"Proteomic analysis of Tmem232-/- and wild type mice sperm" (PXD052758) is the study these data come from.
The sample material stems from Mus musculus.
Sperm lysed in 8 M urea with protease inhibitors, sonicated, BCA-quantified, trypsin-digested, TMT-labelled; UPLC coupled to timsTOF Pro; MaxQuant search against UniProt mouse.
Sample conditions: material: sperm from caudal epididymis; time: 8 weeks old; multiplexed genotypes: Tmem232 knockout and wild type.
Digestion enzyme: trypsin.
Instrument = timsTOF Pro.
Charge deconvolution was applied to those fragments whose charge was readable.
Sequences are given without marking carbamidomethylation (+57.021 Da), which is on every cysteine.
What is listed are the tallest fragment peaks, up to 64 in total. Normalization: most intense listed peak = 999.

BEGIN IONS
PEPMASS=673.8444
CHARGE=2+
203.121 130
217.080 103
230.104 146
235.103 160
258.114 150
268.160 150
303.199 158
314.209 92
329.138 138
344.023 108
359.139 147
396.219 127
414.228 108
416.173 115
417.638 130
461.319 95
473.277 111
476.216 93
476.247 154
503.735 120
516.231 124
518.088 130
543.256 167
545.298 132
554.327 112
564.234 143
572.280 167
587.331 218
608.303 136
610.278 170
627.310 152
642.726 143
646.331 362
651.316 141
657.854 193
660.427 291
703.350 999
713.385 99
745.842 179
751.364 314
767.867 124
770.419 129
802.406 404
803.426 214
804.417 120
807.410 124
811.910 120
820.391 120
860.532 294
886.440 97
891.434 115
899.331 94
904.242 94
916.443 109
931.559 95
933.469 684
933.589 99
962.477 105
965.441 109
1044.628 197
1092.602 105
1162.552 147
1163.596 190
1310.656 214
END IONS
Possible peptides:
  AITQMVGGLWDR 0.99
Matched intensity: 32%
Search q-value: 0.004
Protein: Protein SPMIP7 (Spmip7, Q5NC83)
Protein positions: 289-300
Taxon: Mus musculus
Order not fixed by the main ion series: A1-I2, T3-Q4, G8-L9, W10-R12
Peak labels: 268.160: b3-H2O+; 396.219: b4-H2O+; 414.228: b4+; 476.216: y3+; 572.280: y4-NH3+; 627.310: b6-NH3+; 646.331: y5+; 703.350: y6+; 802.406: y7+; 916.443: y8-NH3+; 933.469: y8+; 1162.552: y10+